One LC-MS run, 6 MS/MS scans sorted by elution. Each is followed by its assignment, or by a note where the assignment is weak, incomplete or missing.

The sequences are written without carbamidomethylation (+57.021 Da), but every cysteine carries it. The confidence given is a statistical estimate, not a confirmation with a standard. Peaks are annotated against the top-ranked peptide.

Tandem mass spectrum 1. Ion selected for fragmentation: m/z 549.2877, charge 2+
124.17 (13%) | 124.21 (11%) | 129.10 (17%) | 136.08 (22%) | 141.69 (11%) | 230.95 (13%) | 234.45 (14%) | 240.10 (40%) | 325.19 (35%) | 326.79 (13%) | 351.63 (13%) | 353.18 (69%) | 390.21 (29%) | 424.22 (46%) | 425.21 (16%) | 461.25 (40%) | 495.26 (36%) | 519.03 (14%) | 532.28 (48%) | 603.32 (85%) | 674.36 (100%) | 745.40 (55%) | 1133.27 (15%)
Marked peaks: no assignments
Possible identities: unidentified

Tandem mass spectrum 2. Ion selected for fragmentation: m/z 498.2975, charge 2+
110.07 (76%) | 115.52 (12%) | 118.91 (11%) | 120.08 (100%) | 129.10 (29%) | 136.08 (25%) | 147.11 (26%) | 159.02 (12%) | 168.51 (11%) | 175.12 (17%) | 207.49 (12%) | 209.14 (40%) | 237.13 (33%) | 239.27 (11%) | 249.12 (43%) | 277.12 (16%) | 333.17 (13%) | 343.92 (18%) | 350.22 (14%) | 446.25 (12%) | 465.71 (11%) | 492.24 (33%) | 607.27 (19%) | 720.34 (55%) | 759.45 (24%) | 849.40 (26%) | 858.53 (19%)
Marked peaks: 147.11 y1+, 333.17 y3+, 446.25 y4+, 759.45 y7+, 858.53 y8+, 237.13 b2+, 350.22 b3+, 129.10 y1-H2O+, 209.14 a2+, 110.07 immonium H
Possible identities:
* HVLVTLGEK - probable
Modified residues: none
Precursor error: -0.7 ppm

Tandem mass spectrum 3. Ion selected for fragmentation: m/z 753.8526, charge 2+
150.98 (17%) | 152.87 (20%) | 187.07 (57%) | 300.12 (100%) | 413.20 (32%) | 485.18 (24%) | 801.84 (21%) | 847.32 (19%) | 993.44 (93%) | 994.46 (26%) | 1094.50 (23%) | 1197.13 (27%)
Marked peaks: 993.44 y8+, 1094.50 y9+, 300.12 b3+, 413.20 b4+, 187.07 internal GE
Possible identities:
* (ac)-AGELTPEEEAQYK - probable
Modified residues: acetylation on the N-terminus
Precursor error: +1.4 ppm

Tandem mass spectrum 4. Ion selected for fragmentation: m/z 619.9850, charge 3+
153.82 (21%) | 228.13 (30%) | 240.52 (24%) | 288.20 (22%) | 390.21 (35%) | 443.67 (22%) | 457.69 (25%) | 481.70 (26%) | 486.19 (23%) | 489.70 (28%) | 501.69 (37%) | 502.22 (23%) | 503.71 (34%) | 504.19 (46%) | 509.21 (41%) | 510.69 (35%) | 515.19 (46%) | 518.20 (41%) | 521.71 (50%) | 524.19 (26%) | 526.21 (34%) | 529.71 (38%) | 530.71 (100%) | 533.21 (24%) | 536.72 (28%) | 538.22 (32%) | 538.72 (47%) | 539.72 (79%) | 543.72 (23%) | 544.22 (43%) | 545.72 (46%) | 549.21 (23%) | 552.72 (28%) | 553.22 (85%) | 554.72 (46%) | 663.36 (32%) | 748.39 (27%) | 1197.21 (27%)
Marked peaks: no assignments
Possible identities: none found

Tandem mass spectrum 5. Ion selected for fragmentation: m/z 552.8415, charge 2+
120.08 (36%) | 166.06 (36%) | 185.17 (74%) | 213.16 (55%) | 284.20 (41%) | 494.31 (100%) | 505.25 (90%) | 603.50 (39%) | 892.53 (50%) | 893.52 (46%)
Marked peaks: 494.31 y4+, 892.53 y8+, 213.16 b2+, 284.20 b3+, 185.17 a2+
Possible identities:
* LVAIVDPHIK - favoured

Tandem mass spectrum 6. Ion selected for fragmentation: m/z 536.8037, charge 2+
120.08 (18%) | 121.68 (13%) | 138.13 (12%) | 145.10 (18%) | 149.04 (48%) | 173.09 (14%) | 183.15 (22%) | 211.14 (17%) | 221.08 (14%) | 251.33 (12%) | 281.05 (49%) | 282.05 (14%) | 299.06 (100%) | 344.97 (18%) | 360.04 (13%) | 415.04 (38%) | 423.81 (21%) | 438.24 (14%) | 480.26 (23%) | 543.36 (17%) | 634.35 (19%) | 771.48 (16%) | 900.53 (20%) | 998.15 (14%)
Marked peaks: 543.36 y5+, 771.48 y7+, 900.53 y8+, 173.09 b2+, 145.10 a2+
Possible identities:
* TAEEVAALIR - favoured

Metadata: Experimental condition: organism: Plasmodium falciparum. The protease used was trypsin. MS2 fragmentation method: HCD.